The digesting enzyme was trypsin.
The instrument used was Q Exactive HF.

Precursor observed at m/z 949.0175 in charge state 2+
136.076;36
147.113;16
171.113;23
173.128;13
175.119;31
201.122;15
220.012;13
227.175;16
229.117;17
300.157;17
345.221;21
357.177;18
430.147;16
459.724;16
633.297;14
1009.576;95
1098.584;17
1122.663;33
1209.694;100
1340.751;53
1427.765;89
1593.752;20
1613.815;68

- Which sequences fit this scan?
  VAIDASMSIYQFLIAVR
Assignment confidence: very strong

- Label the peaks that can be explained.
  136.08 immonium Y, 171.11 b2, 173.13 internal-SI-28, 175.12 y1, 201.12 internal-SI, 227.18 internal-LI, 229.12 internal-ID, 300.16 internal-AID, 345.22 y3, 1009.58 y8, 1122.66 y9, 1209.69 y10, 1340.75 y11, 1427.77 y12, 1613.82 y14

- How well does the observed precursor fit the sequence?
  The m/z should be 949.0162 in theory, so the error is +1.3 ppm.

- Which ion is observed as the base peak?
  The peak at m/z 1209.694 is y10: the last 10 residues (SIYQFLIAVR), charge 1+.